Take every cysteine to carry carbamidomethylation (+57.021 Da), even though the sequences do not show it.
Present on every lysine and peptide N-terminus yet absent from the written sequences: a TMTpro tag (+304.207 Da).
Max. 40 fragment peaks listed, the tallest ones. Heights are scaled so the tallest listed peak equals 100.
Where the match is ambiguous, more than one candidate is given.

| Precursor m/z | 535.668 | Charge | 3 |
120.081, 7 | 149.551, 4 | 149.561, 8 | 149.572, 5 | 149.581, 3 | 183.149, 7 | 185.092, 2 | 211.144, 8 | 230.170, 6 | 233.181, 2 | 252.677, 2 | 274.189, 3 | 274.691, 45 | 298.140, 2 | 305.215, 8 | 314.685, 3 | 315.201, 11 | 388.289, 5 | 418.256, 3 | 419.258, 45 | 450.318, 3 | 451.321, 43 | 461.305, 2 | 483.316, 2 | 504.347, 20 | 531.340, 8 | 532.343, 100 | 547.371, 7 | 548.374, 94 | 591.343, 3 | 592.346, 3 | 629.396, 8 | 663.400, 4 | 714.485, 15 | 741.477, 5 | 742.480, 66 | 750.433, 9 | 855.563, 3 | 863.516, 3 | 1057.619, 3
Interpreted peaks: 451.32 -> y1+, 548.37 -> y2+, 274.69 -> y2++, 663.40 -> y3+, 750.43 -> y4+, 863.52 -> y5+, 419.26 -> b1+, 532.34 -> b2+, 629.40 -> b3+, 742.48 -> b4+, 855.56 -> b5+, 1057.62 -> b7+, 504.35 -> a2+, 714.49 -> a4+, 183.15 -> internal IP-CO, 211.14 -> internal IP, 305.22 -> intact tag
Peptide matches: {"NIPLISDPK": "99%"}
Bond coverage: 8 of 8
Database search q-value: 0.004
Protein's organism: Mus musculus
Neutral mass: 1603.982 Da
Specificity: one end was not made by the enzyme
Stretches of unproven order: none

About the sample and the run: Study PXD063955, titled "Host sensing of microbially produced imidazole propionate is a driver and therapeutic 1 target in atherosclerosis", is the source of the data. Material from Mus musculus was analysed. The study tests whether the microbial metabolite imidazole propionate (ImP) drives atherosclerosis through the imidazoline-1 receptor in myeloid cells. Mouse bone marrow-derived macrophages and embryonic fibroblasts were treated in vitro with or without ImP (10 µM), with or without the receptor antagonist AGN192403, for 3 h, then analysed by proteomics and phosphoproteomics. Proteins were proteolysed with trypsin. Measured on Orbitrap Fusion (HCD).